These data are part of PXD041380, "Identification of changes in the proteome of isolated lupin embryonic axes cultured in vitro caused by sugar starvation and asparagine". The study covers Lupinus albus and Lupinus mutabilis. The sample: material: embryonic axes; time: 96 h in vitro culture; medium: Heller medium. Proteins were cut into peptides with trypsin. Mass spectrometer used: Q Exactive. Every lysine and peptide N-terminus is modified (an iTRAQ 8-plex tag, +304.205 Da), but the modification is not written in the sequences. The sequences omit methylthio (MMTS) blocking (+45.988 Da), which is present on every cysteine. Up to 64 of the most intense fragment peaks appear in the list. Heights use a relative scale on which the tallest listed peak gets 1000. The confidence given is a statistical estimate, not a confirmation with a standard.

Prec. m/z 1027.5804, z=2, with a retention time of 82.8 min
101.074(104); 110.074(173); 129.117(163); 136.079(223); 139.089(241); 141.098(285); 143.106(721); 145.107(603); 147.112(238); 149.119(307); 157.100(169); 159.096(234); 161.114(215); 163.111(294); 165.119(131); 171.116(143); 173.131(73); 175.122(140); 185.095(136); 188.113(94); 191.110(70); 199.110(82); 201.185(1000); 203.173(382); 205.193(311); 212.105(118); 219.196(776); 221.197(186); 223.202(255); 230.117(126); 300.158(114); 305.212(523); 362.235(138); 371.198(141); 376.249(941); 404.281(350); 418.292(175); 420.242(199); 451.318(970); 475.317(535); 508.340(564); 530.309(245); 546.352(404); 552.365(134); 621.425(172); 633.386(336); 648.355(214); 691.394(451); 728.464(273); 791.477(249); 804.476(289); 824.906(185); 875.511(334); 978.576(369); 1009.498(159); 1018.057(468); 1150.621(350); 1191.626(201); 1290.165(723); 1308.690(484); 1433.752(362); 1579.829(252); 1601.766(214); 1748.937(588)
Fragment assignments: 451.318 [y1 +K], 508.340 [y2 +G], 621.425 [y3 +I], 978.576 [y6 +DEL], 1150.621 [y8 +GN[Deamidated]], 1308.690 [y10 +SA], 1579.829 [y13 +ASI], 376.249 [b1 +A], 475.317 [b2 +V], 546.352 [b3 +A], 633.386 [b4 +S], 1191.626 [b10], 1433.752 [b12 +EL], 728.464 [b5-18], 305.212 [tag ion]
Match: AVASISAGN[Deamidated]DELIGK
Assignment confidence: secure, 98%
Chemical formula: C75[13C]14H152N22[15N]2O30
Precursor error: -2.6 ppm
Protein: RuBisCO large subunit-binding protein subunit alpha (Lalb_Chr19g0137081, A0A6A4NV51)
Location: 190-204
Neutral mass: 2053.146 Da